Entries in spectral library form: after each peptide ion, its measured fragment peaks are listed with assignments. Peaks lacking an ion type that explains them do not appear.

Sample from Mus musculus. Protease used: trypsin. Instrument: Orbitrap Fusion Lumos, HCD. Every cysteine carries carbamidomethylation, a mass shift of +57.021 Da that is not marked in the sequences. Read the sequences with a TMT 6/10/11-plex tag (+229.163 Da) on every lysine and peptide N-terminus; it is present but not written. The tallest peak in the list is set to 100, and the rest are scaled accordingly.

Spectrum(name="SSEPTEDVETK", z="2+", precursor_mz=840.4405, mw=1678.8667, peak_mz=np.array([230.170, 289.208, 317.202, 376.240, 376.276, 404.235, 443.178, 477.324, 505.282, 533.277, 606.367, 630.331, 705.435, 731.378, 820.462, 831.435, 832.425, 860.419, 949.505, 957.435, 975.447, 1050.551, 1074.515, 1147.604, 1175.561, 1203.556, 1276.641, 1304.606, 1363.678]), intensity=np.array([79, 12, 28, 10, 38, 25, 13, 44, 46, 83, 34, 8, 55, 10, 25, 29, 7, 17, 13, 8, 92, 12, 22, 100, 7, 30, 9, 10, 17]), label=["tag ion", "a1", "b1", "a2", "y1", "b2", "int. PTED", "y2", "a3", "b3", "y3", "b4", "y4", "b5", "y5", "parent-H2O²⁺", "a6", "b6", "y6", "b7-H2O", "b7", "y7", "b8", "y8", "a9", "b9", "y9", "b10", "y10"])
Reliability: 0.99

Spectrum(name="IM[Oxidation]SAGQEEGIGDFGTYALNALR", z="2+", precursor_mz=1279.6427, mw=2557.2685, peak_mz=np.array([175.119, 230.170, 315.260, 343.255, 359.241, 426.292, 456.257, 473.284, 490.290, 513.324, 577.323, 584.361, 586.368, 641.383, 657.405, 769.441, 820.468, 898.484, 978.538, 1027.526, 1084.548, 1125.606, 1197.632, 1297.655, 1298.658, 1369.681, 1467.760, 1468.763, 1596.802, 1597.806]), intensity=np.array([28, 99, 100, 45, 8, 23, 10, 9, 9, 24, 9, 19, 8, 18, 11, 21, 13, 22, 14, 22, 20, 93, 12, 22, 26, 17, 22, 36, 10, 17]), label=["y1", "tag ion", "a1", "b1", "y3", "b2-CH4SO", "y4-NH3", "y4", "b2", "b3-CH4SO", "b3", "b4-CH4SO", "y5", "b5-CH4SO", "y6", "b6-CH4SO", "y7", "b7-CH4SO", "y9", "b8-CH4SO", "b9-CH4SO", "y10", "b10-CH4SO", "y12", "y12+i", "b12-CH4SO", "y14", "y14+i", "y15", "y15+i"])
Reliability: 0.99